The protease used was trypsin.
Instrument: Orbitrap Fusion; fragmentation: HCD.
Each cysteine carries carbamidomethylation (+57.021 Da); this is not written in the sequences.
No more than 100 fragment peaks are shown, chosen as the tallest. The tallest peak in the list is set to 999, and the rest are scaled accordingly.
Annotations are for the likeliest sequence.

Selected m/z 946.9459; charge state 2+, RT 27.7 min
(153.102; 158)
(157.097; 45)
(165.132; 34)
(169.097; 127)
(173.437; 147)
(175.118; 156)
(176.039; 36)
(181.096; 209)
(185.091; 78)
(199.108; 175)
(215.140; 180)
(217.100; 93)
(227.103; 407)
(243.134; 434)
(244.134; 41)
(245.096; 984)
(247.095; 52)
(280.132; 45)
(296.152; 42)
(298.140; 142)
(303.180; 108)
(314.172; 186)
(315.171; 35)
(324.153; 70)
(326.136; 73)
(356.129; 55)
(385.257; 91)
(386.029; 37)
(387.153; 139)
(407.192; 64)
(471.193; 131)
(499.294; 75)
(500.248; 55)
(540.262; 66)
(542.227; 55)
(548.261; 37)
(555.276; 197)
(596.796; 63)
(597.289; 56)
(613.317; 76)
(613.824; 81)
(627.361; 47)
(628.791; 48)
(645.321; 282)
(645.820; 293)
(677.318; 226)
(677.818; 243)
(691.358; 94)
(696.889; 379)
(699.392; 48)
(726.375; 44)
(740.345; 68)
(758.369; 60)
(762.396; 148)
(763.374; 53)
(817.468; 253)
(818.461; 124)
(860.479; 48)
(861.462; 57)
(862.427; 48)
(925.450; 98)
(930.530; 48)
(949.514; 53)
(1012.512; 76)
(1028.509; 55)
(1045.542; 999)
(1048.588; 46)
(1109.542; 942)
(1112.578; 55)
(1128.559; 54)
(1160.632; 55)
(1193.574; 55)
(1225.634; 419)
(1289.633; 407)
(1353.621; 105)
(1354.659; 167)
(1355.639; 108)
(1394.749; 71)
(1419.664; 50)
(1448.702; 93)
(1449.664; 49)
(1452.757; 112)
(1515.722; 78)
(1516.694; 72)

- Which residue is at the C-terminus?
  R (arginine).

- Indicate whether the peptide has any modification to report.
  Yes, the following: oxidation on M7 and oxidation on M13.

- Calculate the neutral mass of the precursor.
  Neutral mass = 2 × (m/z − 1.00728) = 1891.877 Da.

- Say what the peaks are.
  y1 +R	175.118
y2 +Q	303.180
y5 +QM[+15.9949]L	691.358
y6 +A	762.396
y7 +Y	925.450
y9 +PS	1109.542
y9(2+)	555.276
y10(2+) +M[+15.9949]	628.791
y11 +P	1353.621
y11(2+)	677.318
b2 +LE	243.134
b3 +A	314.172
b5 +PE	540.262
y5-CH4SO	627.361
y7-CH4SO	861.462
y9-CH4SO	1045.542
y10-CH4SO(2+)	596.796
y11-CH4SO	1289.633
y11-CH4SO(2+)	645.321
y13-CH4SO	1515.722
a2	215.140
internal-EAP	298.140
internal-PEP	324.153
internal-PEPM[+15.9949]	471.193
y11-CH4SO(2+) M+1	645.820
y11(2+) M+1	677.818

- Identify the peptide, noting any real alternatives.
  LEAPEPM[+15.9949]PSYAQM[+15.9949]LQR
Reliability: very strong, 99%
Could also be: none close

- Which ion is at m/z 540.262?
  The ion b5 gives the peak at m/z 540.262; it corresponds to the first 5 residues (LEAPE), charge 1+.

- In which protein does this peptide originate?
  Ceramide synthase 1 (Cers1, P27545), residues 10 to 25.

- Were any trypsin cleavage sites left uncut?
  None.